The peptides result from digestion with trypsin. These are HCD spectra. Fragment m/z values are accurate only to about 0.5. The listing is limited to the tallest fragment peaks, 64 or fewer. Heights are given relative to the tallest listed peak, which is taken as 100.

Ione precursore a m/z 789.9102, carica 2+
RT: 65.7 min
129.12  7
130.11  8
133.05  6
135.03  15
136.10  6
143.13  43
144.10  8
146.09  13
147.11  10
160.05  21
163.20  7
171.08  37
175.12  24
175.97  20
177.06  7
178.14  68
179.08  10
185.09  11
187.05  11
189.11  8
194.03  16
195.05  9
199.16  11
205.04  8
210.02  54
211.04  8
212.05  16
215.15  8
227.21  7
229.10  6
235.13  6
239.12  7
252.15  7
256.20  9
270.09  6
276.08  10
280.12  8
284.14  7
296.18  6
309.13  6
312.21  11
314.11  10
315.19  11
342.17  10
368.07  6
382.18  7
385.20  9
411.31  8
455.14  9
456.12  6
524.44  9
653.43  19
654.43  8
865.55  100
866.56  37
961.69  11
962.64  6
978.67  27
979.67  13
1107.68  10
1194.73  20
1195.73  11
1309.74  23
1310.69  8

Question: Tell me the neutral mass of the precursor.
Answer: M = (m/z − 1.00728) × 2 = 1577.806 Da.

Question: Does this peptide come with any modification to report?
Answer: No.

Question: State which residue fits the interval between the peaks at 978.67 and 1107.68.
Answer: The gap amounts to 129.01; the matching residue is glutamate (E) at residue mass 129.04.

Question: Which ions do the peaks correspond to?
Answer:
| m/z | ion |
|---|---|
| 143.13 | a2 |
| 171.08 | b2 |
| 175.12 | y1 |
| 252.15 | b3-H2O |
| 312.21 | y2 |
| 385.20 | b4 |
| 411.31 | y3 |
| 524.44 | y4 |
| 653.43 | y5 |
| 654.43 | y5 13C |
| 865.55 | y7 |
| 866.56 | y7 13C |
| 978.67 | y8 |
| 979.67 | y8 13C |
| 1107.68 | y9 |
| 1194.73 | y10 |
| 1195.73 | y10 13C |
| 1309.74 | y11 |
| 1310.69 | y11 13C |

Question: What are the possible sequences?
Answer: GLVDSELPDELVHR, 99%